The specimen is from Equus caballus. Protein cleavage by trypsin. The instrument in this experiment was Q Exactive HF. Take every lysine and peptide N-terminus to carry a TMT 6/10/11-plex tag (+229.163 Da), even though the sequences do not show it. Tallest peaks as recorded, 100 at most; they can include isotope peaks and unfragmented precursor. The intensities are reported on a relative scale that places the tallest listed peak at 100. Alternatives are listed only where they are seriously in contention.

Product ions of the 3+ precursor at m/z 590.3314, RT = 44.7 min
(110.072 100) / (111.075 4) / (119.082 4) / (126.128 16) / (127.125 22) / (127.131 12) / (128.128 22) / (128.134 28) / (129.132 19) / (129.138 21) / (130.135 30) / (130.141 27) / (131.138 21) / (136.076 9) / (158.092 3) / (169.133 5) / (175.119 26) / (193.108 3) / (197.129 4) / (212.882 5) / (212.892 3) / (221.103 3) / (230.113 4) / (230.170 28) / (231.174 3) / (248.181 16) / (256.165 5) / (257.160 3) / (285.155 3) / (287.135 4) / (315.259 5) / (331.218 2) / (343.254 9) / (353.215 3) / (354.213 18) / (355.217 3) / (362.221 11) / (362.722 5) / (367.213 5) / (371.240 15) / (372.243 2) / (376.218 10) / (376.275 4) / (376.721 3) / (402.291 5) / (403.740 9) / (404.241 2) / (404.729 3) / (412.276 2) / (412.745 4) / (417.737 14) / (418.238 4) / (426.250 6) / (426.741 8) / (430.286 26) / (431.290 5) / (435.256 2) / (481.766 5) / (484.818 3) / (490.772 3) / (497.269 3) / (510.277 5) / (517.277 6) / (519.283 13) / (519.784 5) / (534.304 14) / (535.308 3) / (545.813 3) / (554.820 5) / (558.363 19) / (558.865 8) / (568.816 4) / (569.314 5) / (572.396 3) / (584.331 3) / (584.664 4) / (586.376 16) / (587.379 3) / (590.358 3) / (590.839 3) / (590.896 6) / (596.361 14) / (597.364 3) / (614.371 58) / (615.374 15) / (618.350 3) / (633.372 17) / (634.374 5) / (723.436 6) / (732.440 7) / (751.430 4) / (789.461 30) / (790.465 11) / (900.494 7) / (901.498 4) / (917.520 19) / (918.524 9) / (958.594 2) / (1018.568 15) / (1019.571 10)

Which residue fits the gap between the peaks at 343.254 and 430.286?
The observed gap, 87.032, agrees with the residue mass of serine (S), 87.032.

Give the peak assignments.
imm(H) (110.072) | imm(H) isotope (111.075) | tag reporter (126.128) | tag reporter (127.125) | tag reporter (127.131) | tag reporter (128.128) | tag reporter (128.134) | tag reporter (129.132) | tag reporter (129.138) | tag reporter (130.135) | tag reporter (130.141) | tag reporter (131.138) | imm(Y) (136.076) | y1-NH3+ (158.092) | int(PV-CO) (169.133) | y1+ (175.119) | int(PV) (197.129) | int(TQ) (230.113) | cleaved tag (230.170) | cleaved tag isotope (231.174) | int(GVV) (256.165) | y2-NH3+ (257.160) | int(QGV) (285.155) | int(TQG) (287.135) | a1+ (315.259) | b1+ (343.254) | y3-NH3+ (354.213) | y3-NH3+ isotope (355.217) | b5-H2O++ (367.213) | y3+ (371.240) | y3+ isotope (372.243) | b5++ (376.218) | b5++ isotope (376.721) | a2+ (402.291) | b2-H2O+ (412.276) | b6-H2O++ (417.737) | b6-H2O++ isotope (418.238) | b6++ (426.741) | b2+ (430.286) | b2+ isotope (431.290) | b7-H2O++ (481.766) | b7++ (490.772) | b8-H2O++ (510.277) | y4-NH3+ (517.277) | b8++ (519.283) | b8++ isotope (519.784) | y4+ (534.304) | y4+ isotope (535.308) | b9++ (568.816) | y10-H2O++ (569.314) | p-H2O+++ (584.331) | p-NH3+++ (584.664) | a4+ (586.376) | a4+ isotope (587.379) | b4-H2O+ (596.361) | b4-H2O+ isotope (597.364) | b4+ (614.371) | b4+ isotope (615.374) | b10++ (618.350) | y5+ (633.372) | y5+ isotope (634.374) | a5+ (723.436) | y6+ (732.440) | b5+ (751.430) | y7+ (789.461) | y7+ isotope (790.465) | y8-NH3+ (900.494) | y8-NH3+ isotope (901.498) | y8+ (917.520) | y8+ isotope (918.524) | y9+ (1018.568) | y9+ isotope (1019.571)

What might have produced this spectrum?
LSPSHTQGVVYPVR, confident, 99%

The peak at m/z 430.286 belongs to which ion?
m/z 430.286 is labelled b2+, which refers to the first 2 residues (LS), charge 1+.